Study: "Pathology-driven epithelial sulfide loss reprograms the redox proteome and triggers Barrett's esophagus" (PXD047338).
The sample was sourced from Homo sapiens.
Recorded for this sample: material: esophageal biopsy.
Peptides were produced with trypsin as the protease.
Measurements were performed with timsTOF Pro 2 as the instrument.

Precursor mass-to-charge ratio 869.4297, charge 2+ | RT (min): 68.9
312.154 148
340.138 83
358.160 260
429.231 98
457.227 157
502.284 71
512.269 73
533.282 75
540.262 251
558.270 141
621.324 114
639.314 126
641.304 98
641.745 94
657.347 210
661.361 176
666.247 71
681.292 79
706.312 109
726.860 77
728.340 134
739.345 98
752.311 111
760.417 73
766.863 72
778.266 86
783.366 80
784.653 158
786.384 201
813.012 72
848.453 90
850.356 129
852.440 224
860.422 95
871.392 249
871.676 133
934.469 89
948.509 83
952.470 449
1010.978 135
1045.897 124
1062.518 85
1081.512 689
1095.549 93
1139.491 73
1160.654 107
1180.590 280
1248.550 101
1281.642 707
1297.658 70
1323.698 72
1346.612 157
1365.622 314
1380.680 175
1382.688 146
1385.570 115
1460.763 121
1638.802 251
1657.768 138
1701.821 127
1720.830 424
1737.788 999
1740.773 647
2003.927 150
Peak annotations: y11 1281.642, y9 1081.512, y8 952.470, y10 1180.590, b3 358.160, b5-H2O 540.262, b6 657.347, b7 786.384, y6 661.361, y12 1380.680, b4 457.227, b5 558.270, a4 429.231, precursor-H2O²⁺ 860.422, y8-H2O 934.469
Ranked matches:
* EEVVTVETW[Trp->Kynurenin]QEGSLK (0.40)